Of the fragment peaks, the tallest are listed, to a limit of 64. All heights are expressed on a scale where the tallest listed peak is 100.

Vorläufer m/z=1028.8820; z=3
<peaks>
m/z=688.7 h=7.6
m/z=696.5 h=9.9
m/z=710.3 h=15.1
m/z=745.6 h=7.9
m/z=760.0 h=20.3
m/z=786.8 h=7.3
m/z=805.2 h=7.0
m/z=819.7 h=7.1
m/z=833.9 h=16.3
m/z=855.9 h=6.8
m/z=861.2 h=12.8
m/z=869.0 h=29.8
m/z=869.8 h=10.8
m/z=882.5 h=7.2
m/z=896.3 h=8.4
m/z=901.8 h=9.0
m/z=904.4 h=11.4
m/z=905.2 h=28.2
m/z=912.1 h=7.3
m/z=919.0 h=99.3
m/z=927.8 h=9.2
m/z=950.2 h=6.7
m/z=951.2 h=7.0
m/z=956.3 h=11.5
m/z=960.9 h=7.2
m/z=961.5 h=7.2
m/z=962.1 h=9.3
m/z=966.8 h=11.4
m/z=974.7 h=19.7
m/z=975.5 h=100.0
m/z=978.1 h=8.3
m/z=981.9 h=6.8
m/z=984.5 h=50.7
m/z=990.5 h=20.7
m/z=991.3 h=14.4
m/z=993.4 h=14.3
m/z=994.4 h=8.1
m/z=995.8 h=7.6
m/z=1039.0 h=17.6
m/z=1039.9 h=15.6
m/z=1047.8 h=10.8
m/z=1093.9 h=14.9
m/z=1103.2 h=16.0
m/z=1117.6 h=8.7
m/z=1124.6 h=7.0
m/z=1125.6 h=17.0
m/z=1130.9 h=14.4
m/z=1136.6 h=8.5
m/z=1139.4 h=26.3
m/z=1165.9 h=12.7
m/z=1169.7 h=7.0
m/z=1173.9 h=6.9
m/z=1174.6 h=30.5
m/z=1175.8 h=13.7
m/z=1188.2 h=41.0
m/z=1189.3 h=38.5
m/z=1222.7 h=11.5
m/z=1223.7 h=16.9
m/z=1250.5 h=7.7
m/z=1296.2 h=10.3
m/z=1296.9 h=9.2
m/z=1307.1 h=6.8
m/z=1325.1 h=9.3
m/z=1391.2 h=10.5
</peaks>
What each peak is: {"710.3": "y(7)", "760.0": "b(13)^2", "833.9": "y(16)^2 or b(14)^2", "869.0": "b(15)^2", "919.0": "b(16)^2", "975.5": "b(17)^2", "1039.0": "b(18)^2", "1103.2": "b(19)^2", "1136.6": "y(11)", "1169.7": "b(10)", "1188.2": "b(21)^2", "1296.2": "b(23)^2", "1325.1": "b(24)^2"}
Candidates:
- DLNNAREISRHIVFAVLKQAVSEGMSTV (confidence 90%)
Calculated monoisotopic mass: 3083.6186 Da
Mass error: +1.8 ppm
Explained intensity: 38%
Protein: NAD-dependent malic enzyme (mae2, P40375)
Protein positions: 512-539
Taxon: Schizosaccharomyces pombe

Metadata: Source species: Schizosaccharomyces pombe OY26. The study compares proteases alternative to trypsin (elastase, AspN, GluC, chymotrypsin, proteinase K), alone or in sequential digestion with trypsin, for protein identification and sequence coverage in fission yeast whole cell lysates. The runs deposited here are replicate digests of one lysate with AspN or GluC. Sample details: strain: oy26; material: whole cell lysate; extract: in-gel digest with AspN. Proteins were proteolysed with Asp-N. Tandem mass spectra were obtained on LTQ Orbitrap Elite by means of CID fragmentation. MS2 resolution: low (0.5 m/z tolerance).